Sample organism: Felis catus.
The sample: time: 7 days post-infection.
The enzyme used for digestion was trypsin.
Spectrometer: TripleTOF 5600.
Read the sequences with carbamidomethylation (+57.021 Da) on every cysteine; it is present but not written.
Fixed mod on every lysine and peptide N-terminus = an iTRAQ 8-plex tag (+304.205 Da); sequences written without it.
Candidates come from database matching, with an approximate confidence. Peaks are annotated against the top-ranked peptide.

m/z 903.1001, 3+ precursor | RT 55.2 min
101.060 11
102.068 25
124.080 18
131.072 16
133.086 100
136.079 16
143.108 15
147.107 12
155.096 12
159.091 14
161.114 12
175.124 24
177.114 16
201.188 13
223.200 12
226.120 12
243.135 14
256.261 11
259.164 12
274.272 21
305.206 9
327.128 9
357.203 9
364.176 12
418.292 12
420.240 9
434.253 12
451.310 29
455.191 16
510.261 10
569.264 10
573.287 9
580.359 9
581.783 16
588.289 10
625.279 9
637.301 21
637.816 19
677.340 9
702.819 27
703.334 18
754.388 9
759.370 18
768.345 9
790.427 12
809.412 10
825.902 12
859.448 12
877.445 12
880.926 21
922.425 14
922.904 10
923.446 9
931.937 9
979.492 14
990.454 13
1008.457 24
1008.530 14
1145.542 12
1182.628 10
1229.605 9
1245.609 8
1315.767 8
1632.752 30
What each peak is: {"b1 +E": 434.253, "b3 +EN": 677.340, "b4 +L": 790.427, "b5 +S": 877.445, "b7 +MH": 1145.542, "b7^2": 573.287, "b8^2 +Q": 637.301, "b9^2 +M": 702.819, "b10^2 +L": 759.370, "b11 +D": 1632.752, "b12^2 +Q": 880.926, "b5-H2O": 859.448, "b13-H2O^2": 922.425}
Putative IDs:
1. EENLSMHQMLDQTLLELNNM (confidence 99%)
Calculated mass: 2706.2970 Da; Precursor mass error: -6.8 ppm; Matched intensity: 22%; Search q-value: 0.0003; Taxon: Felis catus; Precursor neutral mass: 2706.278 Da; Stretches of unproven order: E2-N3, M6-H7, T13-M20